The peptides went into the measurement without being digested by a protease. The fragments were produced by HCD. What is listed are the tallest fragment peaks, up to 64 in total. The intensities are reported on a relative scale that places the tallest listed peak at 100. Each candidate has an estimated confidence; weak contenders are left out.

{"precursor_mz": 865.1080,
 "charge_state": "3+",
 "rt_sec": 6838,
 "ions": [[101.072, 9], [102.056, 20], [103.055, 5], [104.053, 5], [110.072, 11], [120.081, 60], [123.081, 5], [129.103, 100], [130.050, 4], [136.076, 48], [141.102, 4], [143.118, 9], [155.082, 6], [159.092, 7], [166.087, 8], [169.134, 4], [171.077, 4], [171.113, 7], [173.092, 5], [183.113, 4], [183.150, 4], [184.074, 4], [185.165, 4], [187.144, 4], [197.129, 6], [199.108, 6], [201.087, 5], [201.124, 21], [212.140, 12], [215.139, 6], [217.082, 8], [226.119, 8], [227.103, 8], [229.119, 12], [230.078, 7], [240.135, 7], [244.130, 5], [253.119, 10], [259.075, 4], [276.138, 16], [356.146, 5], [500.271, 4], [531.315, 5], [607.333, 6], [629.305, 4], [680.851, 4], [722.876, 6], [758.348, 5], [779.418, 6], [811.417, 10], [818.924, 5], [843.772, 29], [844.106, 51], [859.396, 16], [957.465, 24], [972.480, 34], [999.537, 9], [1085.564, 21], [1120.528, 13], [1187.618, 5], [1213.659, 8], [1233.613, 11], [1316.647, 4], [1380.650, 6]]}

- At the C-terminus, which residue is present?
  Phenylalanine, i.e. F.

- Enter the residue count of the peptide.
  It has 22 residues.

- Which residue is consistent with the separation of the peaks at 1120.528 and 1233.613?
  Taking the difference yields 113.085, in agreement with leucine or isoleucine (L/I), residue mass 113.084.

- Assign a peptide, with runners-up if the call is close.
  DLAGRDLTDYLM[Oxidation]KILTERGYSF, 99%

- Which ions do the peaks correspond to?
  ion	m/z
imm E	102.056
imm M	104.053
imm F	120.081
imm Y	136.076
y1	166.087
LT-CO internal	187.144
LT-H2O internal	197.129
a2	201.124
LT internal	215.139
TD internal	217.082
b2	229.119
y2	253.119
M[Oxidation]K internal	276.138
y10 2+	607.333
y5	629.305
y11 2+	680.851
y6	758.348
b14 2+	811.417
y13 2+	818.924
precursor-CH4SO 3+	843.772
precursor-CH4SO 3+ isotope	844.106
y7	859.396
b9	957.465
y8	972.480
y9	1085.564
b10	1120.528
y10	1213.659
b11	1233.613
b12-CH4SO	1316.647
b12	1380.650

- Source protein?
  Actin, cytoplasmic 2 (Actg1, P63260), residues 179 to 200 (other genes whose proteins hold it: 6).